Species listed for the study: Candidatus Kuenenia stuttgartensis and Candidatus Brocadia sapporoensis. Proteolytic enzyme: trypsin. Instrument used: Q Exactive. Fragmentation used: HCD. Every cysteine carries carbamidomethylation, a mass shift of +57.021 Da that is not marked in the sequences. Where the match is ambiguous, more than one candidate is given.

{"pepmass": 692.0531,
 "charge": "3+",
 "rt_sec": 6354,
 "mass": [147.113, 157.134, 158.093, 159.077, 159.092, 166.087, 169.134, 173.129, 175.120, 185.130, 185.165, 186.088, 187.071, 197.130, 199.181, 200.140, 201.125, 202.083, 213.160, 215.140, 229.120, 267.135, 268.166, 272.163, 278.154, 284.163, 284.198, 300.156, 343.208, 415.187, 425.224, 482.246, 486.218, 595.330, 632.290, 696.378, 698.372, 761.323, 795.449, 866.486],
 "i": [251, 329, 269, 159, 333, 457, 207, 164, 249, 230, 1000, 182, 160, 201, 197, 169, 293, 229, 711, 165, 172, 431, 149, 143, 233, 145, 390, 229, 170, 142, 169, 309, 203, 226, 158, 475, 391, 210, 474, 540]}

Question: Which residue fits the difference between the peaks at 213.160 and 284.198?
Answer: The observed gap, 71.038, agrees with the residue mass of alanine (A), 71.037.

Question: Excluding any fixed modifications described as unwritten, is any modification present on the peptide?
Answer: No reportable modification.

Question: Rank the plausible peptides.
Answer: VIAIDADPVSNLAVTLGFMK, firm

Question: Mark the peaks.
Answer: 185.165 a2+; 213.160 b2+; 866.486 y8+; 696.378 y6+; 795.449 y7+; 698.372 b7+; 284.198 b3+; 157.134 IA-CO internal; 482.246 y4+; 201.125 VT internal; 147.113 y1+; 278.154 y2+; 185.130 IA internal; 202.083 SN internal; 300.156 AID internal; 595.330 y5+; 169.134 PV-CO internal; 197.130 PV internal; 229.120 ID internal; 425.224 y3+; 215.140 TL internal; 173.129 VT-CO internal; 187.071 DA internal; 159.077 DA-CO internal; 284.163 PVS internal; 272.163 AVT internal; 415.187 IDAD internal

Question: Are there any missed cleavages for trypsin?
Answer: None.

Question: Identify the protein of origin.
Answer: Carbon monoxide dehydrogenase accessory protein CooC (cooC, A0A2C9CE12, Kuenenia stuttgartiensis), residues 31 to 50.

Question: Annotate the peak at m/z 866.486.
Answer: Identity of m/z 866.486: y8+ - the last 8 residues (AVTLGFMK), charge 1+.

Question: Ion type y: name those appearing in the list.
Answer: y1, y2, y3, y4, y5, y6, y7 and y8.